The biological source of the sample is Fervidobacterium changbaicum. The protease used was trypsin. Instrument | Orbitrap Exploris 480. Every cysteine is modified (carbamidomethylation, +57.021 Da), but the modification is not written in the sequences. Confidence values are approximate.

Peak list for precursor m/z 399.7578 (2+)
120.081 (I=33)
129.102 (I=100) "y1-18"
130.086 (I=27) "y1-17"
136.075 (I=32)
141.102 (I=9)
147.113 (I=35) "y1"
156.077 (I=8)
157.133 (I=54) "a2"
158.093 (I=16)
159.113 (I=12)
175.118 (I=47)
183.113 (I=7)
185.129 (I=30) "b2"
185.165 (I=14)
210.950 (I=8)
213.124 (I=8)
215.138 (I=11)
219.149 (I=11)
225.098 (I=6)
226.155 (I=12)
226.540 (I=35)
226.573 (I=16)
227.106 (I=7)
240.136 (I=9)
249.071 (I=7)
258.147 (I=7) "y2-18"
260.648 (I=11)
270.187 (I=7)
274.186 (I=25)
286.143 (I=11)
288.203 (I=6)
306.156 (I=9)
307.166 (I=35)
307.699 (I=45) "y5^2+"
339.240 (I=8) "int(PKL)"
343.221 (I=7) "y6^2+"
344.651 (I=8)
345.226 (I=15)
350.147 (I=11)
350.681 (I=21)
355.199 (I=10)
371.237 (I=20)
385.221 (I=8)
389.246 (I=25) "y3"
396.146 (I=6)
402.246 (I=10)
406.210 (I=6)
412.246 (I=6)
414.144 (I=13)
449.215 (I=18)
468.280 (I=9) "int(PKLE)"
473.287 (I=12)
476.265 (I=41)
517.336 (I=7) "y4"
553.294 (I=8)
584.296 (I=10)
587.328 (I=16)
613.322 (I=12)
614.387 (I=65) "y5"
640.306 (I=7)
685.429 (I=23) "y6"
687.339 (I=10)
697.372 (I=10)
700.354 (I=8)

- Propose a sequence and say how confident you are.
  1. IAPKLEK [0.98]

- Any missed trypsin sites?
  The sequence shows 1: after K4.

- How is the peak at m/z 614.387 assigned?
  The ion y5 gives the peak at m/z 614.387; it corresponds to the last 5 residues (PKLEK), charge 1+.